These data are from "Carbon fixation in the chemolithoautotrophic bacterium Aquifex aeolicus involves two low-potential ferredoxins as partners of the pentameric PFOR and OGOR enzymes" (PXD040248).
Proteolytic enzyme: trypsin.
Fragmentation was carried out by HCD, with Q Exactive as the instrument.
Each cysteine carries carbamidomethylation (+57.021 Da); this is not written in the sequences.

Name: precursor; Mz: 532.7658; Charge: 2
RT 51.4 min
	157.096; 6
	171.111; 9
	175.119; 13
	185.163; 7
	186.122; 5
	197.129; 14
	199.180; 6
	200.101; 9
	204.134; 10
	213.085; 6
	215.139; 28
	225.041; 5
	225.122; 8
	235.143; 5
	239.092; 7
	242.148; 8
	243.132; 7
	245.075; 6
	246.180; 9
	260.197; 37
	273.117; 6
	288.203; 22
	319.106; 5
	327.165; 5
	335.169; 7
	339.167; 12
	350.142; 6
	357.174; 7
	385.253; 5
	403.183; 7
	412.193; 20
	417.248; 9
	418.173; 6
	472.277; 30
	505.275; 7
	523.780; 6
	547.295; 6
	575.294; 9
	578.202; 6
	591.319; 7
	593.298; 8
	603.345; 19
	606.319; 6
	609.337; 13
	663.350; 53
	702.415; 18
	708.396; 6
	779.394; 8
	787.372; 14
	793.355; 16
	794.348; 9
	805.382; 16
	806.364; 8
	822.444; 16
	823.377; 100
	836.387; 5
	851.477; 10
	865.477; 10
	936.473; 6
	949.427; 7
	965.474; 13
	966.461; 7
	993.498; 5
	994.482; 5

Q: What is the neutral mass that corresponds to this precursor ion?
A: With 1.00728 as the proton mass, (m/z − 1.00728) × 2 = 1063.517 Da.

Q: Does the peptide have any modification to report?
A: No.

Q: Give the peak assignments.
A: 246.180 = y2; 505.275 = y4; 606.319 = y5; 663.350 = y6; 823.377 = y7; 412.193 = y7^2; 936.473 = y8; 993.498 = y9; 242.148 = b3; 805.382 = y7-H2O; 806.364 = y7-NH3; 403.183 = y7-H2O^2; 319.106 = internal-CGT; 418.173 = internal-GTCV

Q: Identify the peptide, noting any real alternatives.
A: AGICGTCVVK
Probability: 99%

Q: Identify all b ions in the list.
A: b3.

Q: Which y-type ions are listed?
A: y2, y4, y5, y6, y7, y8 and y9.